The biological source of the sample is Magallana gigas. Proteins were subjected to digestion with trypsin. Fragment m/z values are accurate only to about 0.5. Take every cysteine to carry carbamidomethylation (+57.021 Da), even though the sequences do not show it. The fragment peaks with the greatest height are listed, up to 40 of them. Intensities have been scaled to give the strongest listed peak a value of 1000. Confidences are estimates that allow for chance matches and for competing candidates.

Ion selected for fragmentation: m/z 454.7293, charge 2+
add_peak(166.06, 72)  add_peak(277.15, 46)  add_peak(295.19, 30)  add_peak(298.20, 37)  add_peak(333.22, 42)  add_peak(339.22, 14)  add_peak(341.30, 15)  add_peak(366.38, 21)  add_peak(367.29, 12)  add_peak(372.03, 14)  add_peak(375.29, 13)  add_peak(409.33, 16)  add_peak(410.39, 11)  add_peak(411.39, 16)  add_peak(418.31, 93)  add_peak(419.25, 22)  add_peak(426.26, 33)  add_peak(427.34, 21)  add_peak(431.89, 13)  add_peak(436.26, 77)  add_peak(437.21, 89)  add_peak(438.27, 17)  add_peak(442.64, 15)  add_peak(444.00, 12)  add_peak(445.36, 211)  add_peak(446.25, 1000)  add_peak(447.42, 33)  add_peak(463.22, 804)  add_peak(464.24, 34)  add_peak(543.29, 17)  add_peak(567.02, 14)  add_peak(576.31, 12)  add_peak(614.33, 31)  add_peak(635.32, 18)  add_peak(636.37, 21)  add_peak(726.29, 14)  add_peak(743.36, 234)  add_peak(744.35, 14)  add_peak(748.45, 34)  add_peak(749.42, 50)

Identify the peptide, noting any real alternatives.
- AFNLPAEF - 99%

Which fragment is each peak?
463.22: y4 | 743.36: b7 | 418.31: a4 | 166.06: y1 | 277.15: y2-H2O | 333.22: b3 | 464.24: y4 isotope | 614.33: b6 | 295.19: y2 | 744.35: b7 isotope

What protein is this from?
Cytoplasmic protein NCK2 (CGI_10011832, K1Q4Z1), residues 430 to 437 (not unique: other genes encoding it, 2).

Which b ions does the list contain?
b3, b6 and b7.